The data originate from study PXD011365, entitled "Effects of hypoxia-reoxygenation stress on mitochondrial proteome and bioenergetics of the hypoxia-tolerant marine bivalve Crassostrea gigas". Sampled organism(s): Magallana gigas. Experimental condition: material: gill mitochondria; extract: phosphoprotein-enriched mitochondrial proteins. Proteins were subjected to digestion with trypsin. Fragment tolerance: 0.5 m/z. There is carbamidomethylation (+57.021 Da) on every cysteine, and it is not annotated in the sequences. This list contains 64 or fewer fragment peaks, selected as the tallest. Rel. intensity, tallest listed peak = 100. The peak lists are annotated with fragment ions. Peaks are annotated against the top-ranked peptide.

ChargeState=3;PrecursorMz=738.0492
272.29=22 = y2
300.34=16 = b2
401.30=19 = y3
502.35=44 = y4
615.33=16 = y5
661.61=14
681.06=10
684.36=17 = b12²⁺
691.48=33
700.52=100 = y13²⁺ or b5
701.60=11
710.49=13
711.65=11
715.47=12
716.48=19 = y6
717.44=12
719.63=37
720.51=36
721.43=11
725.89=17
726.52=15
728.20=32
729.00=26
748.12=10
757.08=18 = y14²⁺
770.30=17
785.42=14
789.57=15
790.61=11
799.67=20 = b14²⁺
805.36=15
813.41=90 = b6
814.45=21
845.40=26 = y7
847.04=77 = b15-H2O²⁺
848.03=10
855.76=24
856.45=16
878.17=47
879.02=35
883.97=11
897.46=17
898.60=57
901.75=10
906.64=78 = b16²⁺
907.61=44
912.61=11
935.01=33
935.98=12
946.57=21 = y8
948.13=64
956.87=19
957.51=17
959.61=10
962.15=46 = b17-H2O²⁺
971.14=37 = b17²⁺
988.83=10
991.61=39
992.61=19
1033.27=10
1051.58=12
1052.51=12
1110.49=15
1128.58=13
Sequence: IWVWDIPEGGLTETLTEPR - high, 99%
Intensity explained: 41%
Cleavages seen: 10 of 18
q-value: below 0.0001
Measured neutral mass: 2211.126 Da